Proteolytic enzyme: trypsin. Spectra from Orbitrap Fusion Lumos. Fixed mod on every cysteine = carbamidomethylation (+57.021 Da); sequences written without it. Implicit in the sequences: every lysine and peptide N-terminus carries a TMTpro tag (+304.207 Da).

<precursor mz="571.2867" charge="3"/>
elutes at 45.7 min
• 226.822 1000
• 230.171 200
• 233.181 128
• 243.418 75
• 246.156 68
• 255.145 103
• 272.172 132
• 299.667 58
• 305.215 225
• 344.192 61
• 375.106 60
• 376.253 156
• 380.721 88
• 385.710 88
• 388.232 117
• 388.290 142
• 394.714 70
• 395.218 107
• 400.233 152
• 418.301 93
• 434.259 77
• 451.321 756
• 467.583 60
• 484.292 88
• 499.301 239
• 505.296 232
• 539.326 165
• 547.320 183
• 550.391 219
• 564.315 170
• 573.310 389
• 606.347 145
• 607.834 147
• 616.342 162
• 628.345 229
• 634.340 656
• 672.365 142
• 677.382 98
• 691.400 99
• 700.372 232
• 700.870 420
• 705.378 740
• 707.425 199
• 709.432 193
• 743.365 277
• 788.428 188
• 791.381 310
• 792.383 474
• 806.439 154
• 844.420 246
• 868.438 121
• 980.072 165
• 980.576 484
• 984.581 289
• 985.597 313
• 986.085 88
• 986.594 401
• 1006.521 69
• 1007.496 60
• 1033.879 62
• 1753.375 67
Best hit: EAEAYTN[Deamidated]EVQPR
Estimated confidence: firm, 99%
Modifications: deamidation on N7
Formula: C67[13C]7H115N17[15N]2O27
Monoisotopic mass: 1710.8385 Da
Precursor error: -0.2 ppm
Cleavages seen: 10 of 11
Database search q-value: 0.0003
Residues whose order the peaks leave open: P11-R12
Peaks accounted for:
y2-NH3: 255.145
y2: 272.172
cleaved tag: 305.215
y3: 400.233
b1: 434.259
y4: 499.301
b2: 505.296
a3: 606.347
y5: 628.345
b3: 634.340
a4: 677.382
b4: 705.378
y6: 743.365
y7: 844.420
b5: 868.438